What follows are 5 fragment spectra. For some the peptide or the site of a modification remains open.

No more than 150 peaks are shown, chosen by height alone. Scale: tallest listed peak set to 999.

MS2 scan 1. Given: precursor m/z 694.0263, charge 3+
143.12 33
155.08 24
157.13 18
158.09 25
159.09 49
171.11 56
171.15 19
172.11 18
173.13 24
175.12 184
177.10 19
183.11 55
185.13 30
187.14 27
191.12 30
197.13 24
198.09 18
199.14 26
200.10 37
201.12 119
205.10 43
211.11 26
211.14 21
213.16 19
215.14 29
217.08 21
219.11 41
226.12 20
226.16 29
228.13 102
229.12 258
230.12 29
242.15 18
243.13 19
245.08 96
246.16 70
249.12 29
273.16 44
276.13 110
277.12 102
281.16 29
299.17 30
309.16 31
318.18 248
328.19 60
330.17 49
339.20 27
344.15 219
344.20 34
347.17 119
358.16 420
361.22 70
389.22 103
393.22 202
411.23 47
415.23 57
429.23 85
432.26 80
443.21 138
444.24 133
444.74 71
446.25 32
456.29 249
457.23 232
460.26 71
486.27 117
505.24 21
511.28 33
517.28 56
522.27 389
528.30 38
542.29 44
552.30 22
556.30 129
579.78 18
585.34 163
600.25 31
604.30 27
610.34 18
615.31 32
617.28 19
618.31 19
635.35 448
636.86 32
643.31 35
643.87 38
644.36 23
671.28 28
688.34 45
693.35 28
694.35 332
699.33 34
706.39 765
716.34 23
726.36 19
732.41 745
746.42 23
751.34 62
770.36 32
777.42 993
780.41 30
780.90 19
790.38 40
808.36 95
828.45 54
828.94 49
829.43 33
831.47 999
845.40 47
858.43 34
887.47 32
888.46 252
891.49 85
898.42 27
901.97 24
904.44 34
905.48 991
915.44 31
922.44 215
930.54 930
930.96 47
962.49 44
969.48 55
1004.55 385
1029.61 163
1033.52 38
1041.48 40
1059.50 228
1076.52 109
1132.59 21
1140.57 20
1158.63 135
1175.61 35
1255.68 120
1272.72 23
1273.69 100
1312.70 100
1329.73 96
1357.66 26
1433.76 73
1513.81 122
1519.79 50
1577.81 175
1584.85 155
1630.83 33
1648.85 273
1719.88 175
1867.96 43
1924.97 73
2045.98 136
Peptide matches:
  LGFAAGSM(ox)GPK(carb)VQAAIEFAR	0.90
Marked peaks:
143.12	a2
155.08	int GP
157.13	int AI-CO
158.09	y1-NH3
171.11	b2
172.11	int QA-CO
175.12	y1
177.10	int GF-CO
185.13	int AI
191.12	int FA-CO
200.10	int QA
205.10	int GF
215.14	int IE-CO
219.11	int FA
228.13	int VQ
243.13	int IE
246.16	y2
249.12	int EF-CO
276.13	int GFA
277.12	int EF
299.17	int VQA
318.18	b3
347.17	int GFAA
361.22	a4
389.22	b4
393.22	y3
432.26	a5
444.24	y8-H2O++
444.74	y8-H2O++ 13C
460.26	b5
505.24	y4-NH3
517.28	b6
522.27	y4
579.78	b12-NH3++
635.35	y5
636.86	y11++
706.39	y6
751.34	b8
777.42	y7
808.36	b9
887.47	y8-H2O
888.46	y8-NH3
905.48	y8
1004.55	y9
1059.50	b11-NH3
1076.52	b11
1158.63	y10-NH3
1255.68	y11-NH3
1312.70	y12-NH3
1329.73	y12
1357.66	b14-NH3

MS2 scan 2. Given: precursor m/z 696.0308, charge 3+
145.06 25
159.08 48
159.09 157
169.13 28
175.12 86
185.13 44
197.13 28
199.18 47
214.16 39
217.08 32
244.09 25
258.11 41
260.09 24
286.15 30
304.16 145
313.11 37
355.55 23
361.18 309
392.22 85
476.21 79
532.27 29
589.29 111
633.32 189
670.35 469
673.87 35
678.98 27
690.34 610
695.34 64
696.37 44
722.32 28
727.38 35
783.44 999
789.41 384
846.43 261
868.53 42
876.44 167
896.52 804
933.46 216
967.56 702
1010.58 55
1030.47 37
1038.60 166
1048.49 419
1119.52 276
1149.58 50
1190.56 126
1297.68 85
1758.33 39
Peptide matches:
  RPVTTDLLAADSGVTLD(cam)ER	0.55
  RPVTTDLLAADSGVTLDE(cam)R	0.20
Marked peaks, assuming the first:
145.06	int SG
169.13	int PV-CO
175.12	y1
185.13	int LA
197.13	int PV
217.08	int TD
258.11	int AAD
260.09	int DSG
286.15	y2-H2O
304.16	y2
392.22	b7++
476.21	y3
589.29	y4
670.35	b6
690.34	y5
783.44	b7
789.41	y6
846.43	y7
868.53	a8
896.52	b8
933.46	y8
967.56	b9
1038.60	b10
1048.49	y9
1119.52	y10
1190.56	y11
1297.68	b13

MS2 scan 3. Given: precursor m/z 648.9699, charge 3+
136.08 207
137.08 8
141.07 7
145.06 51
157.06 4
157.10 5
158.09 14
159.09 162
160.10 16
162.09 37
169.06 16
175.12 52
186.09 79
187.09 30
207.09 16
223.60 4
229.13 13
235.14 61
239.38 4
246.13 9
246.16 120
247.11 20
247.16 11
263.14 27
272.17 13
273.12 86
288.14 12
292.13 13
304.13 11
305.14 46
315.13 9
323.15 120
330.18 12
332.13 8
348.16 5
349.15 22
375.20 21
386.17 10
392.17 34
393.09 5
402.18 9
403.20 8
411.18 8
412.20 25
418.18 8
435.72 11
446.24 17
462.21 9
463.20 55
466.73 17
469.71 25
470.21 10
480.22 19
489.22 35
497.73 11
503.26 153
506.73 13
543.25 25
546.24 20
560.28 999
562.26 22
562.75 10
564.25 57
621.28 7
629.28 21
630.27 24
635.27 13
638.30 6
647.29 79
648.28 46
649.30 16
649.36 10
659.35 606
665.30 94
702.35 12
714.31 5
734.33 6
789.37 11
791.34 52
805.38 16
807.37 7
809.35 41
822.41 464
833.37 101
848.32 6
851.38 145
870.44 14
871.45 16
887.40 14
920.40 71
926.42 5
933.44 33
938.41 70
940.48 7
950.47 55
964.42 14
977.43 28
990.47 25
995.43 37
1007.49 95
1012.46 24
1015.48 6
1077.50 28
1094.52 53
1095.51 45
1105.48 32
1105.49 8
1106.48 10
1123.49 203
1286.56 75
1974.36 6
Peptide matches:
  NAHS(-h2o)ATTWSGQYVGGAEAR	0.75
  NAHSAT(-h2o)TWSGQYVGGAEAR	0.10
Marked peaks, assuming the first:
136.08	Imm-Y
137.08	Imm-Y 13C
141.07	int S(-h2o)A
145.06	int SG
157.10	int VG
158.09	a2
159.09	Imm-W
160.10	Imm-W 13C
169.06	b2-NH3
175.12	y1
186.09	b2
207.09	int HS(-h2o)
229.13	y2-NH3
235.14	int YV-CO
246.16	y2
247.16	y2 13C
263.14	int YV
273.12	int SGQ
288.14	int TW
292.13	int QY
305.14	b3-H2O
315.13	int GGAE
323.15	b3
330.18	y7++
349.15	int GQY
375.20	y3
392.17	b4
403.20	y8-NH3++
446.24	y4
463.20	b5
466.73	y9-H2O++
469.71	b9++
489.22	b10-H2O++
503.26	y5
543.25	y6-NH3
546.24	b6-H2O
560.28	y6
564.25	b6
635.27	b12-NH3++
647.29	b7-H2O
659.35	y7
665.30	b7
805.38	y8-NH3
822.41	y8
833.37	b8-H2O
851.38	b8
920.40	b9-H2O
933.44	y9-NH3
938.41	b9
950.47	y9
977.43	b10-H2O
990.47	y10-NH3
995.43	b10
1007.49	y10
1077.50	y11-NH3
1094.52	y11
1105.48	b11-H2O
1106.48	b11-H2O 13C
1123.49	b11
1286.56	b12

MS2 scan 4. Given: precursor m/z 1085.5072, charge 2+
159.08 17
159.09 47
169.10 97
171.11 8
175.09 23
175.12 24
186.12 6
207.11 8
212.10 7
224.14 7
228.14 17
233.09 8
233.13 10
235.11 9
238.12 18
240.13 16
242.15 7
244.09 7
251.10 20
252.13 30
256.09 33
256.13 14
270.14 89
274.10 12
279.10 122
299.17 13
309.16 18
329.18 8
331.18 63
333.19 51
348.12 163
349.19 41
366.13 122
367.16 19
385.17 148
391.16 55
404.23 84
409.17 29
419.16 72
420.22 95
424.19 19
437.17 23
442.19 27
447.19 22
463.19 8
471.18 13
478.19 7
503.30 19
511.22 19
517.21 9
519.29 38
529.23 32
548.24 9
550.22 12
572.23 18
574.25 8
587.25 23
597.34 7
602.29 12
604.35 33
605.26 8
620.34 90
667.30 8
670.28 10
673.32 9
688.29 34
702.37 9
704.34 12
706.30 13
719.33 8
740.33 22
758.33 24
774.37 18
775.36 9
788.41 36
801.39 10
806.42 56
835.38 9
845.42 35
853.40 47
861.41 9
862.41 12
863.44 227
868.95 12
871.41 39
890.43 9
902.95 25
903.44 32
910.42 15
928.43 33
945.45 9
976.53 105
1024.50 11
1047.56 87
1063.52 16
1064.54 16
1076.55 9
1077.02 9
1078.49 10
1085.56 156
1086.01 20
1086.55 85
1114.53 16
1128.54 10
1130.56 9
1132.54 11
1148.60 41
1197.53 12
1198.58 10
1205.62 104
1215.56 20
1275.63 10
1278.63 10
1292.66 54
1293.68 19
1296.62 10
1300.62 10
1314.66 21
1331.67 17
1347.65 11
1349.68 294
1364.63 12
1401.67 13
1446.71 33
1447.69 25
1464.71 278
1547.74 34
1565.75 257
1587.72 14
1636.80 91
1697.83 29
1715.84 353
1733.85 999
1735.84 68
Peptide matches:
  YDSAPATDGSGTALGWTVAW(ox)K	0.70
Marked peaks:
159.08	int SA
159.09	Imm-W
169.10	int AP
171.11	int LG
238.12	int SAP-H2O
240.13	int APA
242.15	int ALG
251.10	a2
252.13	int PAT-H2O
256.13	int SAP
270.14	int PAT
279.10	b2
331.18	y2-H2O
348.12	b3-H2O
349.19	y2
366.13	b3
385.17	int PATD
409.17	a4
419.16	b4-H2O
420.22	y3
437.17	b4
442.19	int PATDG
519.29	y4
529.23	int PATDGS
587.25	b6-H2O
605.26	b6
620.34	y5
688.29	b7-H2O
706.30	b7
774.37	y15-H2O++
788.41	y6-H2O
806.42	y6
845.42	y7-H2O
863.44	y7
902.95	y18++
903.44	y18++ 13C
976.53	y8
1047.56	y9
1148.60	y10
1205.62	y11
1275.63	y12-NH3
1292.66	y12
1331.67	y13-H2O
1349.68	y13
1446.71	y14-H2O
1464.71	y14
1547.74	y15-H2O
1565.75	y15
1636.80	y16
1715.84	y17-H2O
1733.85	y17

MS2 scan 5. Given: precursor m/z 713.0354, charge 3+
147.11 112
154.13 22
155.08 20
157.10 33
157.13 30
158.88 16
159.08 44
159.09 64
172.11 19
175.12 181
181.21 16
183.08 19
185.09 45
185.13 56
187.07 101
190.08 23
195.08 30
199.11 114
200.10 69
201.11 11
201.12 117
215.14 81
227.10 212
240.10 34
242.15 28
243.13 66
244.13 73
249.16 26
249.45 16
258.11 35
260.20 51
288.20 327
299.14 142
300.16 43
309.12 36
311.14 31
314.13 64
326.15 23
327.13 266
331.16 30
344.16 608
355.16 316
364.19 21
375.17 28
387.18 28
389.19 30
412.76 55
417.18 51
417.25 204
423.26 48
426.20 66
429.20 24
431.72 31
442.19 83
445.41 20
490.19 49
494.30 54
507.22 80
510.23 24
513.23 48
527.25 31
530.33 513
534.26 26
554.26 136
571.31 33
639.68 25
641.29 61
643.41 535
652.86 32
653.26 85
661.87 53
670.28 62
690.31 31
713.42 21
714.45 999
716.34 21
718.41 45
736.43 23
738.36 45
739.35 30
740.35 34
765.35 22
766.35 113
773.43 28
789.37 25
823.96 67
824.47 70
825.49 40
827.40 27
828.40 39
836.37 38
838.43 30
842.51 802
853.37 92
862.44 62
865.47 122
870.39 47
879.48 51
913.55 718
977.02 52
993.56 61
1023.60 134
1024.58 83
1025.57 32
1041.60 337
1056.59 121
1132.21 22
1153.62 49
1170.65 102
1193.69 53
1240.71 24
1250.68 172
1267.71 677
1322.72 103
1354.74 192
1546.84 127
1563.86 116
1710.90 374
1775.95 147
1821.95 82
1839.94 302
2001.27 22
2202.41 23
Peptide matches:
  DGK(carb)YYLSPEQAQAILELR	0.85
Marked peaks:
157.10	int SP-CO
157.13	int AI-CO
172.11	int QA-CO
175.12	y1
185.09	int SP
185.13	int AI
199.11	int PE-CO
200.10	int QA
201.11	int QA 13C
201.12	int LS
215.14	int LE-CO
227.10	int PE
240.10	int EQ-H2O
243.13	int LE
258.11	int EQ
288.20	y2
314.13	int SPE
326.15	b3-H2O
327.13	b3-NH3
344.16	b3
355.16	int PEQ
364.19	int YLS
412.76	y7-H2O++
417.25	y3
426.20	int PEQA
442.19	int SPEQ
490.19	b4-NH3
507.22	b4
527.25	int YYLS
530.33	y4
554.26	int PEQAQ
643.41	y5
653.26	b5-NH3
670.28	b5
765.35	b6-H2O
766.35	b6-NH3
842.51	y7
853.37	b7-NH3
913.55	y8
1023.60	y9-H2O
1024.58	y9-NH3
1041.60	y9
1153.62	y10-NH3
1170.65	y10
1250.68	y11-NH3
1267.71	y11
1354.74	y12
1775.95	y15-H2O

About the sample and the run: Taxonomy: Pseudomonas aeruginosa BWHPSA046. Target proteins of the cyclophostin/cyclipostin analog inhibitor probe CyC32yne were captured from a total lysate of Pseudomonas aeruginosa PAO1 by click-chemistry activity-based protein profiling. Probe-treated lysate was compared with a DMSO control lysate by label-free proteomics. Lysate (1 mg/mL) incubated with CyC32yne 200 µM or DMSO overnight; click reaction with desthiobiotin-PEG3-azide; acetone precipitation; streptavidin enrichment; in-gel trypsin digestion; nanoLC-MS/MS on Q Exactive Plus (HCD). Digestion was done with trypsin. MS instrument: Q Exactive Plus. Note that fragments of known charge are reported as if singly charged.